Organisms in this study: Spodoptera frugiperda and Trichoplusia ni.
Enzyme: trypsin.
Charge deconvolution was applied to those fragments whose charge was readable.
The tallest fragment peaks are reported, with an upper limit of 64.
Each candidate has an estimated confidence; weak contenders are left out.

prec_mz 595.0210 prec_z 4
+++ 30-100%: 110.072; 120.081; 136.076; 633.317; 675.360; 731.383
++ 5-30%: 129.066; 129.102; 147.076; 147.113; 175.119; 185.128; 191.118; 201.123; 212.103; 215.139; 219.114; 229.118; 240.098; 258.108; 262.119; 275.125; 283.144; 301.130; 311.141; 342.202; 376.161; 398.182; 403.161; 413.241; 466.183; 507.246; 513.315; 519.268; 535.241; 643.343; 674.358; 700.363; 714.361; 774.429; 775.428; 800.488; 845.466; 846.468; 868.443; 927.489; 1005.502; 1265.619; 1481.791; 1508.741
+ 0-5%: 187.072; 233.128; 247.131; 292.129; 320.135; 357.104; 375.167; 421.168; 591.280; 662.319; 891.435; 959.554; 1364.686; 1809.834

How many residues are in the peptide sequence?
20 residues in total.

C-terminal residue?
That is arginine (R).

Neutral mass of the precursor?
Evaluating 4 × (m/z − 1.00728) gives 2376.055 Da.

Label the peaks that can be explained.
imm(H) = 110.072, imm(F) = 120.081, imm(Y) = 136.076, y1 = 175.119, int(AD) = 187.072, int(FA-CO) = 191.118, int(PN) = 212.103, int(FA) = 219.114, b2-H2O = 240.098, int(HH-CO) = 247.131, b2 = 258.108, int(NF) = 262.119, int(HH) = 275.125, int(YF-CO) = 283.144, int(QY) = 292.129, int(YH) = 301.130, int(YF) = 311.141, int(PYH) = 398.182, b3-H2O = 403.161, b3 = 421.168, y4-H2O = 519.268, int(PYHH) = 535.241, y10^2 = 633.317, y6-NH3 = 714.361, y6 = 731.383, y7 = 868.443, y8 = 1005.502, y10 = 1265.619, y11 = 1364.686, y13 = 1508.741, y16 = 1809.834

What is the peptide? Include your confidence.
EQYFADDGSVPYHHPPNFTR, high, 99%

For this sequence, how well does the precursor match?
Theoretical m/z 595.0213; mass error -0.4 ppm.

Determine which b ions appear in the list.
b2 and b3.

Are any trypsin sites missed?
Missed cleavages: none.